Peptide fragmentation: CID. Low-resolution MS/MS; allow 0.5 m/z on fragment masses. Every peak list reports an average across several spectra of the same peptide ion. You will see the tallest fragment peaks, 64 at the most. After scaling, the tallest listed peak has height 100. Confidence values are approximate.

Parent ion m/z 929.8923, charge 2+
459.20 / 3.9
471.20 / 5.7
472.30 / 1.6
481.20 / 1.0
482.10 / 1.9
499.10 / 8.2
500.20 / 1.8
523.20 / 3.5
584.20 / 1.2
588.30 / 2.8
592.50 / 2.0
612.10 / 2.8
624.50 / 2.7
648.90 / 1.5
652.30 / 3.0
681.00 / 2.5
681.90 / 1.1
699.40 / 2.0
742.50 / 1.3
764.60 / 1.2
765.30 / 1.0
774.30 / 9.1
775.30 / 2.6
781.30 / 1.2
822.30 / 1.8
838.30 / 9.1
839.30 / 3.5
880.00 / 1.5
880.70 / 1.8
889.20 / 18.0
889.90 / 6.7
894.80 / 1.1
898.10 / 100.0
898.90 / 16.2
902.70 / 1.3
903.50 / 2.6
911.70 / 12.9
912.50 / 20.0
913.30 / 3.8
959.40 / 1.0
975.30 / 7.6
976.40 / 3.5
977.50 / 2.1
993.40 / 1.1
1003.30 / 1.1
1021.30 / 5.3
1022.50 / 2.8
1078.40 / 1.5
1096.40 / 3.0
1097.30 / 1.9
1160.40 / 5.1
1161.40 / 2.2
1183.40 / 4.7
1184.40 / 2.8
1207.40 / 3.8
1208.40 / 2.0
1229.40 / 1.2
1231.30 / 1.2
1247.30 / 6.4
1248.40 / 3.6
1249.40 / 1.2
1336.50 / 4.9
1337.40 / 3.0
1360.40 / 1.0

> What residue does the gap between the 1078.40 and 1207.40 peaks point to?
They sit 129.00 apart, and that matches glutamate (E) (residue mass 129.04).

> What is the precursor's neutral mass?
Subtract 1.00728 from the m/z and multiply the result by 2: 1857.770 Da.

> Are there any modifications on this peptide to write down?
Yes. On the peptide: cyclisation to pyroglutamate on Q1 and oxidation on M16.

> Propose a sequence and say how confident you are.
Q[-17.0265]SNWLSGQHGEEGGSM[+15.9949]R [very strong, 99%]

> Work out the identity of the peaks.
471.20 -> a4, 499.10 -> b4, 500.20 -> b4 M+1, 523.20 -> y5, 612.10 -> b5, 652.30 -> y6, 774.30 -> y14++, 838.30 -> y8, 839.30 -> y8 M+1, 975.30 -> y9, 976.40 -> y9 M+1, 1021.30 -> b9, 1078.40 -> b10, 1160.40 -> y11, 1161.40 -> y11 M+1, 1207.40 -> b11, 1208.40 -> b11 M+1, 1247.30 -> y12, 1248.40 -> y12 M+1, 1336.50 -> b12, 1337.40 -> b12 M+1

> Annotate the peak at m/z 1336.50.
The peak at m/z 1336.50 is b12: the first 12 residues (QSNWLSGQHGEE), charge 1+.

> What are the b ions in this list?
b4, b5, b9, b10, b11 and b12.